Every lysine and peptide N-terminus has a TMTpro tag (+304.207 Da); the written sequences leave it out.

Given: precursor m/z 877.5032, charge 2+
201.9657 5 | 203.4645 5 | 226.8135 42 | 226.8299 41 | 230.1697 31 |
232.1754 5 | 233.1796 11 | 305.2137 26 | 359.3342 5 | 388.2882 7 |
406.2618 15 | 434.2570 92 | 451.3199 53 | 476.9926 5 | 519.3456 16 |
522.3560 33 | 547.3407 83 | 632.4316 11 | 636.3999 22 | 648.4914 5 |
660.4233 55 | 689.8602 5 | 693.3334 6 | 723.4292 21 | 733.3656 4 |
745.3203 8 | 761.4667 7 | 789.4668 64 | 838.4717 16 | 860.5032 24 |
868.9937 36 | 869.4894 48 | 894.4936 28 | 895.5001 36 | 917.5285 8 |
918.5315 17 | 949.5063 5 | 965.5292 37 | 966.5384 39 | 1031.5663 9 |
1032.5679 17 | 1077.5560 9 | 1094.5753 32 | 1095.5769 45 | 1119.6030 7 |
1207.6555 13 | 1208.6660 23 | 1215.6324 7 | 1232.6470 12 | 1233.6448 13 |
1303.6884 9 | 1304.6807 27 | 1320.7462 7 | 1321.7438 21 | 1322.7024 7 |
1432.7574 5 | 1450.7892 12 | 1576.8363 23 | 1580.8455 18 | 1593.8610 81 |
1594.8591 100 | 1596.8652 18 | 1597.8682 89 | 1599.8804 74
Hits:
1. ELIEAGNSNAK 99%
Modifications: only the fixed ones
Calculated mass: 1752.9867 Da
Bond coverage: 10 of 10
Source protein: Pyruvate kinase (pykA, Q6MLB5)
Location: 206-216
Organism: Bdellovibrio bacteriovorus
Stretches of unproven order: none
Peaks accounted for: tag ion 305.2137, a1 406.2618, b1 434.2570, y1 451.3199, a2 519.3456, y2 522.3560, b2 547.3407, a3 632.4316, y3 636.3999, b3 660.4233, y4 723.4292, a4 761.4667, b4 789.4668, b5 860.5032, precursor-NH3++ 868.9937, precursor-NH3++ isotope 869.4894, y6 894.4936, b6 917.5285, y7 965.5292, y7 isotope 966.5384, b7 1031.5663, y8-NH3 1077.5560, y8 1094.5753, y9 1207.6555, b9 1232.6470, b9 isotope 1233.6448, b10 1303.6884, y10 1320.7462

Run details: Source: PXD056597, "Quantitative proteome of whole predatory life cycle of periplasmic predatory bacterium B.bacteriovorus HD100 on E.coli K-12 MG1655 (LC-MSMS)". Biological source: Bdellovibrio bacteriovorus HD100. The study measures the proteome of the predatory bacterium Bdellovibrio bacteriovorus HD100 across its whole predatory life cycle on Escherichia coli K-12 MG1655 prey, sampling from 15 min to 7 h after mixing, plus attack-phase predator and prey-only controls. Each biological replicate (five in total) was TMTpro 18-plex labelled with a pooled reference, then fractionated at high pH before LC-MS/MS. The sample: strain: HD100 and K-12 MG1655; material: cell pellet; genotype: wild type; medium: Ca/HEPES buffer. Protein cleavage by trypsin. Source instrument: Orbitrap Fusion Lumos.